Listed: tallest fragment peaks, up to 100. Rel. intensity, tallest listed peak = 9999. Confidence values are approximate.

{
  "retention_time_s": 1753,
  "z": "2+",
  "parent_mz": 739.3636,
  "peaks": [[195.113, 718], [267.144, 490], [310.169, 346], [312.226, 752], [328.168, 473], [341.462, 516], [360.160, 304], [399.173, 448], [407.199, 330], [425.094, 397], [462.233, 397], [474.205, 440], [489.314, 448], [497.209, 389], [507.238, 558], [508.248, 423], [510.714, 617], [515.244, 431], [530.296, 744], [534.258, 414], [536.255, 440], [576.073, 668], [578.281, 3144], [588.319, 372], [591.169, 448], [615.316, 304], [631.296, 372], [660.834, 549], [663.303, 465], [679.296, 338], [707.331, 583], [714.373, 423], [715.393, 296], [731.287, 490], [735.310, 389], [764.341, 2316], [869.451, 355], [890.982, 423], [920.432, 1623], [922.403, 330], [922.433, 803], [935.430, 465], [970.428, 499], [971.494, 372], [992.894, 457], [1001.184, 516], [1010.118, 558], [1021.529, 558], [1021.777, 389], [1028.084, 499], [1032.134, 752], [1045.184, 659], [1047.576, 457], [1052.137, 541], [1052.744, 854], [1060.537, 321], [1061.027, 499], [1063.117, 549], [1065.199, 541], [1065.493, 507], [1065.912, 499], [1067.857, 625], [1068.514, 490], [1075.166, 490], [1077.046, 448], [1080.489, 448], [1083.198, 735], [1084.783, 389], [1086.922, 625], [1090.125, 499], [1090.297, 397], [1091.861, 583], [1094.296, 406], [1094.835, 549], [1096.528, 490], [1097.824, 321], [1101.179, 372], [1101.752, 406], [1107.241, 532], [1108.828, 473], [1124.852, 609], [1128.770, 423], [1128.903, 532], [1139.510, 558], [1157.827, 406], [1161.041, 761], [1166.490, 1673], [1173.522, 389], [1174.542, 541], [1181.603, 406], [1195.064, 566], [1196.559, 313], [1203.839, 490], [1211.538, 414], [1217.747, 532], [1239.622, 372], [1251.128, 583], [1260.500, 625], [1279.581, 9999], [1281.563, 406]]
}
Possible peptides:
1. VVLN[+0.9840]MGVGEATGDSK 0.98
Modifications: deamidation on N4 | Monoisotopic mass: 1476.7130 Da | Intensity explained: 34% | Bond coverage: 8 of 14 | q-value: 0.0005 | Source protein: Large ribosomal subunit protein uL5 (rplE, Q57CS0) | Location: 40-54 | Precursor neutral mass: 1476.713 Da | Order taken from the database: N4-M5, T11-K15
Assignments: 1279.581: y13 | 578.281: y6 | 764.341: y8 | 1166.490: y12 | 920.432: y10 | 312.226: b3 | 707.331: y7 | 507.238: y5 | 714.373: b7 | 631.296: y13-18^2 | 971.494: b10 | 360.160: int. LN[+0.9840]M | 615.316: b6

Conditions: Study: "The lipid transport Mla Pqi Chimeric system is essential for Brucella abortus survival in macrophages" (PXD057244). Sampled organism(s): Brucella abortus. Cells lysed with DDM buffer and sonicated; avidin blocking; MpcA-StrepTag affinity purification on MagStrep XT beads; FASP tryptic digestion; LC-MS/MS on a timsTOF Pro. Conditions of this sample: material: cell lysate; extract: Strep-tag affinity pull-down of MpcA (MagStrep XT beads). Protein cleavage by trypsin. Source instrument: timsTOF Pro.